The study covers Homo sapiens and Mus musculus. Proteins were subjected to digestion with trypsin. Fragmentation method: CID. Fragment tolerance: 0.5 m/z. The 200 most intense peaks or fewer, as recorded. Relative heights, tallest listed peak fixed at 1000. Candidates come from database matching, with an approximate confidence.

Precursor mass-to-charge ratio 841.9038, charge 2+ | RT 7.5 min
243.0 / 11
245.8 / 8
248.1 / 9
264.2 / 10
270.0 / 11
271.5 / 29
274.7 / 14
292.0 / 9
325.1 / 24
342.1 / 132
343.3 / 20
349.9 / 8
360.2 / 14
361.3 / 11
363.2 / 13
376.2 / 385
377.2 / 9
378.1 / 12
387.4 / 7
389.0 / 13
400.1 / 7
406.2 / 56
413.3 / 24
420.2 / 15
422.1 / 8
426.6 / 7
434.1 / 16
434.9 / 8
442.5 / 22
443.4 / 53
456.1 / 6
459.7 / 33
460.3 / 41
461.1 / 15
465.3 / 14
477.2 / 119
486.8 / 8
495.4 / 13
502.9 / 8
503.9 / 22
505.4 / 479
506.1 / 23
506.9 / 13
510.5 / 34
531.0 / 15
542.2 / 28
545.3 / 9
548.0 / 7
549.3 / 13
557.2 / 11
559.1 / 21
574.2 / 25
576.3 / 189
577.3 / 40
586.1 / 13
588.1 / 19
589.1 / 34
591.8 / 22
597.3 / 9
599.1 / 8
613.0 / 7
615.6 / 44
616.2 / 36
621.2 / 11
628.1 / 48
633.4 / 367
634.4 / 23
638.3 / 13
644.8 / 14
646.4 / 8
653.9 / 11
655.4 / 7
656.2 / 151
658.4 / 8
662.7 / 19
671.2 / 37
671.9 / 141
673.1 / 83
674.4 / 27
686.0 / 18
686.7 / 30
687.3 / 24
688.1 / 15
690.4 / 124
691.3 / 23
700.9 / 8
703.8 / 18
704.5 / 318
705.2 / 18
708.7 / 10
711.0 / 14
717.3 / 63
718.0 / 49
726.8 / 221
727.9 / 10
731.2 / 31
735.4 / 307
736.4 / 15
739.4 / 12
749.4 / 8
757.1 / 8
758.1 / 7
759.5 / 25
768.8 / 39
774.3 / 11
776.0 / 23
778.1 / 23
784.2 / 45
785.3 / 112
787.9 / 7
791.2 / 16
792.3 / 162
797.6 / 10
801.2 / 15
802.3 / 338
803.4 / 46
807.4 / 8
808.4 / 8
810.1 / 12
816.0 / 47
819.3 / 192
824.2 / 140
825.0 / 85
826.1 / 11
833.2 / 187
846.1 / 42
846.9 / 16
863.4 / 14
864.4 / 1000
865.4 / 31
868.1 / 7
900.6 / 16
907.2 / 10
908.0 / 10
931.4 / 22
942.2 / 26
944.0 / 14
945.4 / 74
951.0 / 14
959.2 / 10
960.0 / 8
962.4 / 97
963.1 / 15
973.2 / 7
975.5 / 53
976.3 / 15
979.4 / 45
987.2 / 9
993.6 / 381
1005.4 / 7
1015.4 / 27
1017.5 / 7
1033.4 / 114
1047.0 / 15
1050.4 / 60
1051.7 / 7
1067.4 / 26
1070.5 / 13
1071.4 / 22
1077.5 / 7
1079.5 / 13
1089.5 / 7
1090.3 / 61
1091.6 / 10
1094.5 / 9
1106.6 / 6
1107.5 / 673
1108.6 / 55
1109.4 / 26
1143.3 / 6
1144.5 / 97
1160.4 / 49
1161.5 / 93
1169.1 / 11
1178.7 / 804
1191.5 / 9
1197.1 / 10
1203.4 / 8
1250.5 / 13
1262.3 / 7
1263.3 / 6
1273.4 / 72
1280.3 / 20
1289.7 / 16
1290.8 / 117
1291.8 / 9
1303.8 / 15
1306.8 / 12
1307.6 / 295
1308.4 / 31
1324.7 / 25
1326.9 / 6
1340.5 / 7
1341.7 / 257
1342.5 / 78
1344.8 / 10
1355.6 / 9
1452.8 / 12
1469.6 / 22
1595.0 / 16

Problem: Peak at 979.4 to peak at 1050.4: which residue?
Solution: A difference of 71.0 is observed; it matches alanine (A), residue mass 71.0.

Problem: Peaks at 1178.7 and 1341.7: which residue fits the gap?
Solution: Spacing 163.0 -> tyrosine (Y), residue mass 163.1.

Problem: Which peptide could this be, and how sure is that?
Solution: VNQYANEC(cam)AQEK(tmt) (99%)

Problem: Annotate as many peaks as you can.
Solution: 325.1 -> b3-NH3 | 342.1 -> b3 | 376.2 -> y1 | 377.2 -> y1 iso1 | 477.2 -> a4 | 505.4 -> y2 or b4 | 576.3 -> b5 | 577.3 -> b5 iso1 | 615.6 -> y3-H2O | 633.4 -> y3 | 634.4 -> y3 iso1 | 690.4 -> b6 | 691.3 -> b6 iso1 | 704.5 -> y4 | 735.4 -> y10^2 | 792.3 -> y11^2 | 802.3 -> b7-NH3 | 803.4 -> b7-NH3 iso1 | 819.3 -> b7 | 833.2 -> parent-H2O^2 | 864.4 -> y5 | 865.4 -> y5 iso1 | 962.4 -> b8-NH3 | 975.5 -> y6-H2O | 979.4 -> b8 | 993.6 -> y6 | 1033.4 -> b9-NH3 | 1050.4 -> b9 | 1107.5 -> y7 | 1108.6 -> y7 iso1 | 1161.5 -> b10-NH3 | 1178.7 -> y8 | 1307.6 -> b11 | 1324.7 -> y9-NH3 | 1341.7 -> y9 | 1342.5 -> y9 iso1

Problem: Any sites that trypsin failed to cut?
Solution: No missed sites.

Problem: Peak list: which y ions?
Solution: y1, y3, y4, y5, y6, y7, y8, y9, y10 and y11.